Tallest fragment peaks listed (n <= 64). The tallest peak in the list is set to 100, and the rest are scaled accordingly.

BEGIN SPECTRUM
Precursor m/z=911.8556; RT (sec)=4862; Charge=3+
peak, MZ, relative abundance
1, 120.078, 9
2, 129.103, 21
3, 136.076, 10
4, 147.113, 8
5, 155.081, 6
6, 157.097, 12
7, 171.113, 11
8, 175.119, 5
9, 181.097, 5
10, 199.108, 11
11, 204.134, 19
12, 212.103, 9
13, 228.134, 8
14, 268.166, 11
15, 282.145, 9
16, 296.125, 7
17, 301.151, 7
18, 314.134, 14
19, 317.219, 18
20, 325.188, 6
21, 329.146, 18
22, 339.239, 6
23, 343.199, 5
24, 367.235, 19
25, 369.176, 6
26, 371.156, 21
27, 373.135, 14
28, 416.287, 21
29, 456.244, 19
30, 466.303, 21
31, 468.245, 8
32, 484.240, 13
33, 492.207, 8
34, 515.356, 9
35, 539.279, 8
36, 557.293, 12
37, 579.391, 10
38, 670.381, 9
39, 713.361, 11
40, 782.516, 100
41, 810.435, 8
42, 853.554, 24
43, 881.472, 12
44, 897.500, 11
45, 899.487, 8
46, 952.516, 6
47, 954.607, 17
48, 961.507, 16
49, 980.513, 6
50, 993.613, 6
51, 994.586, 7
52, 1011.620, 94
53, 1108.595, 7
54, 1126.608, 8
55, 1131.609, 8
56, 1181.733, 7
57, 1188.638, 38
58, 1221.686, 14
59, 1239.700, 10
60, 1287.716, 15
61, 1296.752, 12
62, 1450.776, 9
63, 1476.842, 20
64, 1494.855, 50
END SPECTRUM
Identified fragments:
- y1 +K, 147.113
- y2 +G, 204.134
- y3 +I, 317.219
- y4 +V, 416.287
- y5 +V, 515.356
- y8 +PGL, 782.516
- y9 +A, 853.554
- y10 +T, 954.607
- y11 +G, 1011.620
- y13 +GI, 1181.733
- y14 +D, 1296.752
- y16 +PT, 1494.855
- b2 +GV, 157.097
- b3 +A, 228.134
- b4 +P, 325.188
- b10, 897.500
- b13 +GTA, 1126.608
- b14 +L, 1239.700
- y11-H2O, 993.613
- y11-NH3, 994.586
- y16-H2O, 1476.842
- b13-H2O, 1108.595
- b14-H2O, 1221.686
- a2, 129.103
- PG internal, 155.081
- VA internal, 171.113
- PT-H2O internal, 181.097
- PT internal, 199.108
- VAP internal, 268.166
- PTD-H2O internal, 296.125
- PTD internal, 314.134
- ALGT internal, 343.199
- PGLV internal, 367.235
- PTDG internal, 371.156
- PGLVV internal, 466.303
- PTDGI internal, 484.240
- PTTSVA internal, 557.293
- PGLVVI internal, 579.391
Potential peptides:
  GVAPTTSVALGTALPTDGIGTAPGLVVIGK - 99%
Mods: none
Formula: C122H209N31O39
Calculated monoisotopic mass: 2732.5324 Da
Intensity explained: 71%
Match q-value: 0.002
Precursor neutral mass: 2732.545 Da
Termini: one end was not made by the enzyme
Stretches of unproven order: G1-V2, T5-L10, G11-A13, P15-T16, G18-I19, P23-L25

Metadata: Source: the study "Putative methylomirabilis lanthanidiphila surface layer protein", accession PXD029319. organism=Candidatus Methylomirabilis lanthanidiphila. Protease for the digest: trypsin. Spectra were acquired on Q Exactive.